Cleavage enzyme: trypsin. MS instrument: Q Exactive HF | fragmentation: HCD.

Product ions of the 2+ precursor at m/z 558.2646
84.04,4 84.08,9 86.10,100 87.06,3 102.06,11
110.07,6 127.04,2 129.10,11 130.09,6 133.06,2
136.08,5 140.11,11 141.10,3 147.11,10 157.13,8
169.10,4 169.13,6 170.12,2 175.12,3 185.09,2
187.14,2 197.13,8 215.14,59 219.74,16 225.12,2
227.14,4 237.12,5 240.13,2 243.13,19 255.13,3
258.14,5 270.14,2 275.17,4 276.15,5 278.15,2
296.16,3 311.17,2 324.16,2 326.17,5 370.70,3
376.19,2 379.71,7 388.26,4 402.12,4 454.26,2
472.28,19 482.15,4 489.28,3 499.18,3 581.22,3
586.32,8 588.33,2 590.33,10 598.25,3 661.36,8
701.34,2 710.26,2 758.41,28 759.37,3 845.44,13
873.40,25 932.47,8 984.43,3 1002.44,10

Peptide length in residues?
Length: 10 residues.

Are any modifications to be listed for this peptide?
No reportable modification.

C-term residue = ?
K, lysine.

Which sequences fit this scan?
LEDGDNPVEK
Estimated probability: 0.99

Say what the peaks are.
y1+ = 147.11, y2+ = 276.15, y4+ = 472.28, y5+ = 586.32, y6+ = 701.34, y8+ = 873.40, y9+ = 1002.44, b2+ = 243.13, y1-H2O+ = 129.10, y1-NH3+ = 130.09, y2-H2O+ = 258.14, y4-H2O+ = 454.26, y9-H2O+ = 984.43, b2-H2O+ = 225.12, a2+ = 215.14, internal-PV-CO = 169.13, internal-PV = 197.13, internal-NPV = 311.17, internal-PVE = 326.17, internal-DGDN = 402.12, E-H2O immonium = 84.04, K-NH3 immonium = 84.08, L/I immonium = 86.10, N immonium = 87.06, E immonium = 102.06

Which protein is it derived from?
H(+)-exporting diphosphatase (PF3D7_1456800, Q8IKR1), residues 41 to 50.

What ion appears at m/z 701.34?
That's y6+ at m/z 701.34, in other words the last 6 residues (DNPVEK), charge 1+.

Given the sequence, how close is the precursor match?
Calculated m/z: 558.2644; error: +0.4 ppm.